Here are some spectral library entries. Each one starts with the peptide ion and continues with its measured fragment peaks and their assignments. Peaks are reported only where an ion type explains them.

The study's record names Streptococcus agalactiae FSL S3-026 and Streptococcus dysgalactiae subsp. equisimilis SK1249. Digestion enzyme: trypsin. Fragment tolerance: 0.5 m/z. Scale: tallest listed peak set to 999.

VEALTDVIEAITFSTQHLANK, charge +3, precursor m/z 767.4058
<pre>
1077.70[32] [b20++]
1036.81[687] [y19++]
1001.31[364] [y18++]
944.76[999] [y17++]
898.41[24] [y8]
894.23[484] [y16++]
842.59[74] [b8 M+1]
841.48[112] [b8]
836.71[175] [y15++]
823.49[28] [b8-H2O]
787.17[695] [y14++]
730.63[635] [y13++]
729.49[90] [b7 M+1]
728.40[179] [b7]
691.55[96] [y19+++]
629.40[47] [b6]
514.31[50] [b5]
496.31[51] [b5-H2O]
413.25[84] [b4]
300.10[86] [b3]
229.06[39] [b2]
</pre>
Match confidence: near certain

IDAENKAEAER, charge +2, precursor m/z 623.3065
<pre>
1071.49[38] [b10]
946.38[21] [y8]
871.42[53] [b8]
818.46[49] [y7 M+1]
817.43[113] [y7]
704.52[32] [y6 M+1]
703.44[72] [y6]
614.56[349] [parent-H2O++]
576.33[60] [y5 M+1]
575.35[187] [y5]
566.88[163] [y10++]
543.18[32] [b5]
509.40[999] [y9++]
504.24[55] [y4]
429.20[26] [b4]
375.17[80] [y3]
</pre>
Match confidence: near certain